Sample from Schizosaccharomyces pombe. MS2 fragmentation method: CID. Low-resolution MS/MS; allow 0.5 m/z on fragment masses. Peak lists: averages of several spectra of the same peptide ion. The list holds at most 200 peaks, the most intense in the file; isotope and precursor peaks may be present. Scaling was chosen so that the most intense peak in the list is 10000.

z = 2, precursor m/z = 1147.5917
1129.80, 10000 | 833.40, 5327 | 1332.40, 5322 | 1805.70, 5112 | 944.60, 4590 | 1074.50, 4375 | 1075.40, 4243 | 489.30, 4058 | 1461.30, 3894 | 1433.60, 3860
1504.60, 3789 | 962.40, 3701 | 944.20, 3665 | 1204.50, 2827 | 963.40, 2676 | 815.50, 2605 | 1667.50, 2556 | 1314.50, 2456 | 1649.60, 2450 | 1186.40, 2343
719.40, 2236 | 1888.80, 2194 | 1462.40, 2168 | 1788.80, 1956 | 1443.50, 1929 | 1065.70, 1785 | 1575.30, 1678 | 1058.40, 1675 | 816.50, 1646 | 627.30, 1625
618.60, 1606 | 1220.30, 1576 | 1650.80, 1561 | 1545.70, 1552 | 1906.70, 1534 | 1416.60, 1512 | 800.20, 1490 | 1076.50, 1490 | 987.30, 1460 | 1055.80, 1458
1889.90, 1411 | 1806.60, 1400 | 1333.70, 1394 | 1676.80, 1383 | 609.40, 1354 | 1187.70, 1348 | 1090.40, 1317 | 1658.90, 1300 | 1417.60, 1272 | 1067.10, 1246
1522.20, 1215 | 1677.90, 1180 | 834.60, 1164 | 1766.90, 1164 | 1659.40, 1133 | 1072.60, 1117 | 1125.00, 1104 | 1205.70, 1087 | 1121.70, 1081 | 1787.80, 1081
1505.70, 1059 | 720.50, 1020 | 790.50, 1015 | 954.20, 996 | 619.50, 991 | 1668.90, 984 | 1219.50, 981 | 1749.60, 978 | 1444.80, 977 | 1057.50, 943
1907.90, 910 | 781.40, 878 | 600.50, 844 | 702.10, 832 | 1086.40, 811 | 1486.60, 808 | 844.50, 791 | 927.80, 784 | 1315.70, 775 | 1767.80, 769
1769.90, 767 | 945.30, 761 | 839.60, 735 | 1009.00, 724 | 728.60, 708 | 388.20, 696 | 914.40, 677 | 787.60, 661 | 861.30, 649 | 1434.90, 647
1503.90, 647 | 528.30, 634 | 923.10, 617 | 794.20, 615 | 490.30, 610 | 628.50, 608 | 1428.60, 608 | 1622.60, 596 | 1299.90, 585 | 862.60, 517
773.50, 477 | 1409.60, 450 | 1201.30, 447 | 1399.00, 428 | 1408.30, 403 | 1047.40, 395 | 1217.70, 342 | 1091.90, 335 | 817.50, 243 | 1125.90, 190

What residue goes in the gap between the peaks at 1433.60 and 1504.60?
The gap amounts to 71.00; the matching residue is alanine (A) at residue mass 71.04.

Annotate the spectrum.
m/z 833.40: y7
m/z 1332.40: y11
m/z 1805.70: b16
m/z 489.30: y4
m/z 1433.60: y12
m/z 1504.60: y13
m/z 962.40: y8 or b9
m/z 944.20: b9-H2O or y8-H2O
m/z 1204.50: y10
m/z 1667.50: y14
m/z 1314.50: b12-H2O or y11-H2O
m/z 1649.60: y14-H2O
m/z 1186.40: y10-H2O
m/z 719.40: y6
m/z 1888.80: b17-H2O
m/z 1788.80: b16-NH3
m/z 1443.50: b13-H2O
m/z 1058.40: y9-NH3
m/z 627.30: b6
m/z 1906.70: b17
m/z 1416.60: y12-NH3
m/z 1889.90: b17-H2O isotope
m/z 1806.60: b16 isotope
m/z 1676.80: b15
m/z 609.40: b6-H2O
m/z 1090.40: b10
m/z 1417.60: y12-NH3 isotope
m/z 1677.90: b15 isotope
m/z 834.60: y7 isotope
m/z 1766.90: y15
m/z 1205.70: y10 isotope
m/z 1787.80: b16-H2O
m/z 1505.70: y13 isotope
m/z 720.50: y6 isotope
m/z 790.50: b7
m/z 1219.50: b11
m/z 1057.50: y9-H2O
m/z 1486.60: y13-H2O
m/z 1767.80: y15 isotope
m/z 388.20: y3
m/z 861.30: b8
m/z 528.30: b5
m/z 490.30: y4 isotope
m/z 1201.30: b11-H2O

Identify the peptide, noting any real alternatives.
VDSLIVYATQELENTETQIK (0.99)

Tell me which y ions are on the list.
y3, y4, y6, y7, y10, y11, y12, y13, y14 and y15.

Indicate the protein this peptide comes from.
Uroporphyrinogen-III synthase (ups1, P87214), residues 158 to 177.

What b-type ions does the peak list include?
b5, b6, b7, b8, b10, b11, b15, b16 and b17.

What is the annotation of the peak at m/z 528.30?
The peak at m/z 528.30 comes from b5, that is, the first 5 residues (VDSLI), charge 1+.